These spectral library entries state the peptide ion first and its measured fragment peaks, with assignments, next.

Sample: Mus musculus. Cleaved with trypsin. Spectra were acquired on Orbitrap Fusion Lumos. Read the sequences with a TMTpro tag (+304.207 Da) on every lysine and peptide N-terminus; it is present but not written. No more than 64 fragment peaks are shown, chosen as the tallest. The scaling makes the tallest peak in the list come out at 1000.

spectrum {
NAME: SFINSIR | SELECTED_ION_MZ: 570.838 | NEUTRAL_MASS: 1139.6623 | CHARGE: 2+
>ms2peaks
> 110.071 (122)
> 120.080 (47) immonium F
> 136.075 (57)
> 158.093 (112) y1-NH3
> 175.117 (585) y1
> 201.122 (40)
> 212.103 (33)
> 230.169 (112)
> 271.176 (51) y2-NH3
> 288.202 (80) y2
> 294.195 (34)
> 295.196 (99)
> 305.213 (82) tag ion
> 339.419 (34)
> 359.213 (34)
> 363.828 (51)
> 375.233 (36) y3
> 392.244 (73) b1
> 398.215 (36)
> 402.211 (33)
> 418.296 (33)
> 418.733 (53)
> 427.741 (69)
> 442.271 (51)
> 451.318 (122)
> 458.261 (62)
> 461.770 (37)
> 472.250 (56) y4-NH3
> 490.281 (33)
> 495.271 (37)
> 504.305 (35)
> 539.313 (162) b2
> 556.333 (60)
> 562.334 (121)
> 562.860 (410)
> 624.402 (34) a3
> 640.316 (58)
> 652.397 (119) b3
> 750.426 (41)
> 754.402 (58)
> 766.438 (86) b4
> 826.484 (40)
> 835.464 (63) b5-H2O
> 836.463 (159)
> 853.470 (124) b5
> 854.473 (250)
> 868.442 (73)
> 909.495 (47)
> 911.505 (55)
> 912.506 (148)
> 949.537 (39)
> 954.355 (45)
> 954.601 (52)
> 962.516 (41)
> 963.511 (123)
> 965.452 (35)
> 967.533 (166)
> 971.474 (85)
> 979.534 (46)
> 980.532 (1000)
> 984.426 (44)
> 1009.527 (119)
> 1093.974 (34)
> 1108.718 (244)
}
Estimated confidence: 0.95

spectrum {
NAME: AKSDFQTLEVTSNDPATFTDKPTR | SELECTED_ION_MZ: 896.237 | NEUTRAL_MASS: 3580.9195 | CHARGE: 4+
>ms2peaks
> 175.118 (55) y1
> 230.169 (106)
> 270.144 (28) int PAT
> 305.214 (70) tag ion
> 373.219 (90) y3
> 376.251 (48) b1
> 388.287 (25)
> 418.156 (38) int TSND
> 451.319 (39)
> 494.256 (38)
> 505.306 (30)
> 805.519 (396) y4
> 810.428 (60)
> 854.478 (31)
> 941.517 (54)
> 949.526 (29) b12-H2O++
> 1005.516 (119)
> 1010.611 (332) b4
> 1021.594 (58) y6
> 1141.265 (34)
> 1157.678 (94) b5
> 1168.661 (54) y7
> 1257.742 (45) a6
> 1269.710 (96) y8
> 1276.662 (33)
> 1277.663 (80) y20-H2O++
> 1280.674 (58)
> 1285.737 (206) b6
> 1287.166 (36)
> 1340.743 (40) y9
> 1342.767 (36)
> 1358.793 (32) a7
> 1368.773 (107) b7-H2O
> 1386.784 (223) b7
> 1419.792 (30) y10-H2O
> 1437.799 (1000) y10
> 1471.869 (40) a8
> 1481.856 (80) b8-H2O
> 1499.870 (130) b8
> 1552.828 (35) y11
> 1601.919 (44)
> 1610.894 (41) b9-H2O
> 1628.911 (463) b9
> 1666.871 (33) y12
> 1695.809 (25)
> 1699.969 (28)
> 1727.979 (208) b10
> 1753.904 (45) y13
> 1791.463 (178) precursor++
> 1811.009 (26) b11-H2O
> 1829.031 (36) b11
> 1854.947 (129) y14
> 1954.017 (61) y15
> 1989.002 (32)
> 2083.063 (52) y16
> 2145.127 (134) b14
> 2197.143 (50)
> 2298.190 (51)
> 2623.350 (38)
> 3251.656 (28)
> 3260.672 (38)
> 3404.766 (28)
> 3422.786 (152)
> 3564.907 (87)
}
Estimated confidence: 0.99

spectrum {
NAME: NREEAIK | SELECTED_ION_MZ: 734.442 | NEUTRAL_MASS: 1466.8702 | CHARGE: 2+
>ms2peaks
> 173.149 (19)
> 178.166 (16)
> 230.170 (231)
> 232.177 (59)
> 305.214 (121) tag ion
> 388.288 (47)
> 419.257 (56) b1
> 436.284 (24)
> 451.320 (289) y1
> 495.288 (21)
> 533.337 (132)
> 547.363 (22) a2
> 558.332 (40) b2-NH3
> 564.404 (72) y2
> 575.358 (136) b2
> 593.368 (32)
> 635.441 (132) y3
> 644.368 (20)
> 659.380 (16)
> 676.405 (85) a3
> 687.375 (62) b3-NH3
> 725.436 (71) precursor-H2O++
> 746.473 (18) y4-H2O
> 764.483 (54) y4
> 788.420 (33)
> 791.422 (20)
> 805.448 (136) a4
> 816.417 (123) b4-NH3
> 833.443 (354) b4
> 859.455 (29)
> 862.454 (24)
> 875.515 (29) y5-H2O
> 876.489 (33) a5
> 887.453 (189) b5-NH3
> 893.525 (60) y5
> 904.481 (140) b5
> 922.489 (18)
> 972.541 (30)
> 975.541 (36)
> 989.568 (247) a6
> 1000.537 (133) b6-NH3
> 1017.564 (268) b6
> 1034.588 (24)
> 1035.574 (385)
> 1049.629 (38) y6
> 1146.641 (61)
> 1163.668 (88)
> 1217.679 (19)
> 1218.680 (39)
> 1235.704 (110)
> 1238.714 (262)
> 1246.713 (16)
> 1264.720 (25)
> 1272.697 (42)
> 1288.731 (15)
> 1289.715 (304)
> 1306.739 (1000)
> 1318.707 (17)
> 1334.736 (33)
> 1335.736 (83)
> 1407.800 (107)
> 1425.854 (66)
> 1433.830 (29)
> 1450.851 (707)
}
Estimated confidence: 0.99